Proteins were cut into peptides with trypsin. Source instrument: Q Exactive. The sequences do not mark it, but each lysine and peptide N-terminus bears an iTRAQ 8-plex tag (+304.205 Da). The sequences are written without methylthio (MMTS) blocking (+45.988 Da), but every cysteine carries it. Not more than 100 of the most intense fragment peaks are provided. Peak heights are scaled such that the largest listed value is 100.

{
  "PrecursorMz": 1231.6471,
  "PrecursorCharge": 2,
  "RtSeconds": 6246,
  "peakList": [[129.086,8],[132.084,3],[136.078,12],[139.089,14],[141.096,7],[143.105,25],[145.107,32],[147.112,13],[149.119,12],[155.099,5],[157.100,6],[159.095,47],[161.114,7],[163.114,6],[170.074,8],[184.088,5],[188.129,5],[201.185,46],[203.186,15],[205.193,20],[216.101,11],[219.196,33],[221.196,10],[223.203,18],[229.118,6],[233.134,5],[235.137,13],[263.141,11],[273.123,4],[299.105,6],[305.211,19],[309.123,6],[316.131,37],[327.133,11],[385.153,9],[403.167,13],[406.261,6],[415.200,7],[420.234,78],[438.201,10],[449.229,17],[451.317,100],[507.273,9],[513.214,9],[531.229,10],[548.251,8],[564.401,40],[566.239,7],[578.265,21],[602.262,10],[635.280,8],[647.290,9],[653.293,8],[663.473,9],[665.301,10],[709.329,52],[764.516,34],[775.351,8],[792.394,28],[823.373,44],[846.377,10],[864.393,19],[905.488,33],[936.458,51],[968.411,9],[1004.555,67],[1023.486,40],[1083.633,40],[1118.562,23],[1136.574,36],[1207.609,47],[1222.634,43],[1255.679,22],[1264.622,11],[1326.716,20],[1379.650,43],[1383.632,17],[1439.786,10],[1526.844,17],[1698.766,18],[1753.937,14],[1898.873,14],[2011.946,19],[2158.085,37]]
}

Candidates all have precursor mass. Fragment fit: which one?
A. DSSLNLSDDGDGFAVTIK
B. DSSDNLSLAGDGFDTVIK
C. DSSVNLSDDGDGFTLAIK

Best fit: B
b and y ions with a match: 10 for A, 23 for B and 6 for C.

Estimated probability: 0.99
What each peak is:
451.317  y1
564.401  y2
663.473  y3
764.516  y4
1083.633  y7
1255.679  y9
1326.716  y10
1439.786  y11
1526.844  y12
1753.937  y14
420.234  b1
507.273  b2
709.329  b4
823.373  b5
936.458  b6
1023.486  b7
1136.574  b8
1207.609  b9
1264.622  b10
1379.650  b11
1698.766  b14
1898.873  b16
2011.946  b17
1118.562  b8-18
1222.634  precursor-18^2
305.211  tag ion